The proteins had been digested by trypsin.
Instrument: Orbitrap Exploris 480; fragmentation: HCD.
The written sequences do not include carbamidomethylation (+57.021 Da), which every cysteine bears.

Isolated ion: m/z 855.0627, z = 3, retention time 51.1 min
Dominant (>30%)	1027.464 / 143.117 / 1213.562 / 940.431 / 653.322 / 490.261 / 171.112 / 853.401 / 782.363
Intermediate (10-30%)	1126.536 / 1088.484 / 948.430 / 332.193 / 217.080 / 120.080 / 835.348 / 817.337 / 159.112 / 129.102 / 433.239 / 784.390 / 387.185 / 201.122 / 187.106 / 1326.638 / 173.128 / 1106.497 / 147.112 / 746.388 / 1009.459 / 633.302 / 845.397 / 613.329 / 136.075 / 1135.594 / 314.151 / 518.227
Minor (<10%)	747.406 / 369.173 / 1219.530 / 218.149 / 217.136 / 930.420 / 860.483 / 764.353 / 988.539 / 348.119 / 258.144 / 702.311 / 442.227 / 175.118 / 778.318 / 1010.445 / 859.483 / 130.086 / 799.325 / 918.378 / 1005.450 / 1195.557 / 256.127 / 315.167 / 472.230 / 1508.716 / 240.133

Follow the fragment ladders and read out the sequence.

From precursor m/z 855.0627 and charge 3+, the neutral mass comes to 2562.166 Da.

The y series is read from the C-terminus and starts from water plus a proton (19.018):
y1 147.112: +128.094 = K
y2 218.149: +71.037 = A
y3 332.193: +114.044 = N
y4 433.239: +101.046 = T
y5 490.261: +57.022 = G
y6 653.322: +163.061 = Y
y7 782.363: +129.041 = E
y8 853.401: +71.038 = A
y9 940.431: +87.030 = S
y10 1027.464: +87.033 = S
y11 1126.536: +99.072 = V
y12 1213.562: +87.026 = S
y13 1326.638: +113.076 = L/I
Subtracting the last y ion from MH+: 1236.54 = residues left unassigned

b fragments, read from the N-terminus, starting with one proton (1.007):
b2 171.112: +170.105 = a gap consistent with A + V, or G + L/I
b3 258.144: +87.032 = S
b4 387.185: +129.041 = E
b5 518.227: +131.042 = M
b? 835.348: +317.121 = a gap consistent with M + W
b? 948.430: +113.082 = L/I
b? 1005.450: +57.020 = G
b? 1106.497: +101.047 = T

b 1106.497 plus y 1326.638 differs from the neutral mass plus two protons by 131.05 = M

From these steps alone: [gap 170.105]SEM[gap 317.121]LGTMLSVSSAEYGTNAK. Each L may be isoleucine.

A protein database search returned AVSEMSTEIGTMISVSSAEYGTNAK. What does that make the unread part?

170.105 Da is AV, whose residues add up to 170.106.
317.121 Da is STE, whose residues add up to 317.122.
Total: 2562.183 Da calculated, 2562.166 Da from the precursor.

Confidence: confident, 99%
Fragment matches: y1 147.112, y2 218.149, y3 332.193, y4 433.239, y5 490.261, y6 653.322, y7 782.363, y8 853.401, y9 940.431, y10 1027.464, y11 1126.536, y12 1213.562, y13 1326.638, b2 171.112, b3 258.144, b4 387.185, b5 518.227, b8 835.348, b9 948.430, b10 1005.450, b11 1106.497, y1-H2O 129.102, y1-NH3 130.086, y2-NH3 201.122, y3-NH3 315.167, y7-H2O 764.353, y10-H2O 1009.459, y10-NH3 1010.445, y12-H2O 1195.557, b3-H2O 240.133, b4-H2O 369.173, b8-H2O 817.337, b9-H2O 930.420, b11-H2O 1088.484, b12-H2O 1219.530, a2 143.117, internal VS-CO 159.112, internal VS 187.106, internal SE 217.080, internal SEM 348.119, imm. Y 136.075